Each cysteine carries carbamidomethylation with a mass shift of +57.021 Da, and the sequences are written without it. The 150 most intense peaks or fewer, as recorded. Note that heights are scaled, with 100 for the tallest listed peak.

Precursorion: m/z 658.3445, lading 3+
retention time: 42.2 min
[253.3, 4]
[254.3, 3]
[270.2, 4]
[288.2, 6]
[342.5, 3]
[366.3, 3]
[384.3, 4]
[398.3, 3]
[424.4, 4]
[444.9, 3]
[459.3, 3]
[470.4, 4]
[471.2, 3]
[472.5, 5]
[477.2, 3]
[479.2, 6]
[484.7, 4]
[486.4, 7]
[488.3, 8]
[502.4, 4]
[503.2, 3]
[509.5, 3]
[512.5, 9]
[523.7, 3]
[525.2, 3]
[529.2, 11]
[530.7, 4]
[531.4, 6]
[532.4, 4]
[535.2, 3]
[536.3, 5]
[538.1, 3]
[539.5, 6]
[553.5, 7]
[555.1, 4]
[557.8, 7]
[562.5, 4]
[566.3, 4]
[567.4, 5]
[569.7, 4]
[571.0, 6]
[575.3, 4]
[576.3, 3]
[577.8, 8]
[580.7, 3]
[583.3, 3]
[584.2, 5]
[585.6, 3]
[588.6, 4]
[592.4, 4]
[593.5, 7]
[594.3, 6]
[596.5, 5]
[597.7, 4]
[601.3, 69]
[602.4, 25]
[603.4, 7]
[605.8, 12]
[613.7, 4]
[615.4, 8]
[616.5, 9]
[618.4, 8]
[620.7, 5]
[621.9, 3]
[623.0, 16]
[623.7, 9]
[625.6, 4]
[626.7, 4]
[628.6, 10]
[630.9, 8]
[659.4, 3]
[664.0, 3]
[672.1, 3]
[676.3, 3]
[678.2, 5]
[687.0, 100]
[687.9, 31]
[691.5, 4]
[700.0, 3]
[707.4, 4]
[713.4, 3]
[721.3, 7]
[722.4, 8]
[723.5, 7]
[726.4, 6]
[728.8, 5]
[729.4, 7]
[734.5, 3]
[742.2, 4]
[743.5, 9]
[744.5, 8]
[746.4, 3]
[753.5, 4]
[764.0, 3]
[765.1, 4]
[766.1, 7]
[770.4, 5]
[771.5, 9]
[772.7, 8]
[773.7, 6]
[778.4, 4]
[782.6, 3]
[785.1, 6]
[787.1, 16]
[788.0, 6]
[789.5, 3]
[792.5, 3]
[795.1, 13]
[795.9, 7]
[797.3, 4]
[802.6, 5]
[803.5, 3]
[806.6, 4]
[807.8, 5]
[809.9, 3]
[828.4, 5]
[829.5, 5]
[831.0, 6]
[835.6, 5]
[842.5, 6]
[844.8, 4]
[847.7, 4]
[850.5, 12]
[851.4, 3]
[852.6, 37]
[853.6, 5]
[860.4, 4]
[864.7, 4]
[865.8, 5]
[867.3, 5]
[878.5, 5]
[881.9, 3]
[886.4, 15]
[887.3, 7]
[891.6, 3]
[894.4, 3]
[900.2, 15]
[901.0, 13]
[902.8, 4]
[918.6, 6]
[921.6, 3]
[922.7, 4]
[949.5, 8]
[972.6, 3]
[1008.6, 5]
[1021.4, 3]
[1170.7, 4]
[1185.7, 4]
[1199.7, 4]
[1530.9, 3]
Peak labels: 488.3 = y4, 575.3 = y5, 722.4 = y6, 850.5 = y7, 949.5 = y8, 687.0 = y12^2, 795.1 = y14^2, 852.6 = y15^2, 270.2 = b2, 486.4 = b4, 601.3 = b5, 771.5 = b7, 787.1 = b14^2, 900.2 = b16^2, 743.5 = b13^2 or a7, 602.4 = b5 isotope, 851.4 = y7 isotope
Suggested sequence: LRDTDGLPRVQFSSPER - 0.99
Modifications: none
Elemental formula: C84H137N27O28
Calculated mass: 1972.0126 Da
Bonds covered: 12 of 16
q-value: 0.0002
Observed mass: 1972.012 Da
Order not fixed by the main ion series: L1-R2, G6-L7, P8-R9, P15-E16

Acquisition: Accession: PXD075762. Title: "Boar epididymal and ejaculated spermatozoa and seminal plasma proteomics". This sample is of Sus scrofa domesticus origin. The study characterises the proteomes of boar epididymal spermatozoa, ejaculated spermatozoa and seminal plasma to identify seminal plasma proteins bound to ejaculated sperm. Pooled samples from several boars were separated by SDS-PAGE into 20 gel bands each, and each band was analysed by nanoLC-MS/MS, in technical triplicate for the sperm samples. The sample: strain: Pietrain; material: ejaculated spermatozoa; health: mature fertile; fraction: gel band 3; extract: SDS extraction, SDS-PAGE in-gel tryptic digest. The protease here was trypsin. Run on LTQ Orbitrap Velos, fragmented with CID. Fragments were measured at unit resolution, so match them within 0.5 m/z.